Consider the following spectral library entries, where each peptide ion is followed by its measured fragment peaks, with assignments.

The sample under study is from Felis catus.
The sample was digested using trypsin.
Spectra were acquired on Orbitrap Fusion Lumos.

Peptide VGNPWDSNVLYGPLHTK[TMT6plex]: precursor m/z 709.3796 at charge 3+
(110.07, 16%) (immonium H)
(120.08, 4%)
(125.07, 13%)
(133.13, 3%)
(136.08, 10%) (immonium Y)
(153.26, 4%)
(155.08, 4%) (internal-GP)
(157.10, 10%) (b2+)
(159.09, 18%) (immonium W)
(167.41, 3%)
(172.07, 5%) (internal-GN)
(175.12, 5%)
(177.65, 4%)
(178.24, 6%)
(184.11, 5%)
(195.08, 9%)
(202.08, 8%) (internal-SN)
(207.91, 3%)
(214.12, 4%) (internal-NV)
(227.10, 4%)
(230.17, 33%) (whole tag)
(243.15, 3%) (a3+)
(249.17, 3%)
(256.14, 34%) (internal-PW-CO)
(271.14, 15%) (b3+)
(272.17, 7%)
(284.14, 19%) (internal-PW)
(284.89, 3%)
(294.12, 5%)
(298.69, 23%) (y3-H2O++)
(301.15, 16%) (internal-SNV)
(307.70, 22%) (y3++)
(317.11, 13%) (internal-DSN)
(351.17, 6%) (b4-NH3+)
(354.51, 4%)
(359.21, 8%)
(368.19, 5%) (b4+)
(376.28, 51%) (y1+)
(381.16, 5%)
(384.02, 4%)
(388.18, 4%)
(399.17, 30%) (internal-PWD)
(403.76, 7%) (y5-H2O++)
(412.76, 22%) (y5++)
(416.18, 21%) (internal-DSNV)
(432.27, 7%) (y6-H2O++)
(433.30, 5%)
(441.27, 58%) (y6++)
(468.19, 5%)
(471.35, 4%)
(477.32, 71%) (y2+)
(486.20, 9%) (internal-PWDS)
(494.28, 5%)
(513.80, 9%) (y7-H2O++)
(522.27, 7%)
(522.81, 39%) (y7++)
(529.26, 12%)
(540.30, 4%)
(565.20, 7%)
(568.29, 5%)
(579.35, 45%) (y8++)
(583.22, 7%)
(596.37, 12%) (y3-H2O+)
(614.38, 65%) (y3+)
(619.33, 25%) (y14+++)
(628.88, 11%) (y9++)
(671.31, 6%)
(685.90, 9%) (y10++)
(699.31, 13%) (internal-PWDSNV)
(699.50, 6%)
(700.43, 6%)
(700.50, 9%)
(720.91, 5%) (y11-NH3++)
(721.37, 5%)
(722.38, 5%)
(727.47, 7%) (y4+)
(729.42, 34%) (y11++)
(752.37, 6%)
(777.93, 12%) (y12-H2O++)
(786.93, 41%) (y12++)
(789.49, 4%)
(795.36, 5%)
(824.52, 54%) (y5+)
(825.94, 6%)
(863.53, 13%) (y6-H2O+)
(871.46, 9%) (y13-NH3++)
(879.97, 18%) (y13++)
(881.54, 100%) (y6+)
(884.45, 5%)
(896.62, 7%)
(928.01, 8%)
(928.50, 13%) (y14++)
(1026.60, 7%) (y7-H2O+)
(1044.60, 78%) (y7+)
(1139.68, 4%) (y8-H2O+)
(1157.69, 39%) (y8+)
(1250.55, 4%)
(1256.76, 6%) (y9+)
(1260.71, 5%)
(1261.76, 10%)
Confidence in the match: 0.99